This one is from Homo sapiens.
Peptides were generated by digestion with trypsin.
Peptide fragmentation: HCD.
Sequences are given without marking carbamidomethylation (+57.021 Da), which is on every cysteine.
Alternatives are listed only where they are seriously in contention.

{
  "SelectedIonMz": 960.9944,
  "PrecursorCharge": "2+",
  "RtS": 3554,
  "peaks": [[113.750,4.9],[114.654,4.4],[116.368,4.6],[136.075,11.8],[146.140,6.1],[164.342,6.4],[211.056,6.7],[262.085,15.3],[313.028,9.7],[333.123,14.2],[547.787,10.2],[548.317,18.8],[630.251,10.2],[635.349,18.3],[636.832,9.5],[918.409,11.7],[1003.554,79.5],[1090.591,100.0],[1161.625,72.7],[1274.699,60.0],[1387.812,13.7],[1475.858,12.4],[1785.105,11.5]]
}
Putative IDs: {"M(ox)NANSLLASPTGLSPYLR": 0.99}
Theoretical neutral mass: 1919.9775 Da
Precursor error: -1.7 ppm
Matched intensity: 78%
Bond coverage: 8 of 17
Stretches of unproven order: M1-N2, N4-L6, P10-L13, P15-R18
Fragment assignments: immonium Y = 136.075, b(2) = 262.085, b(3) = 333.123, y(4) = 548.317, b(6)-NH3 = 630.251, y(5) = 635.349, y(9) = 1003.554, y(10) = 1090.591, y(11) = 1161.625, y(12) = 1274.699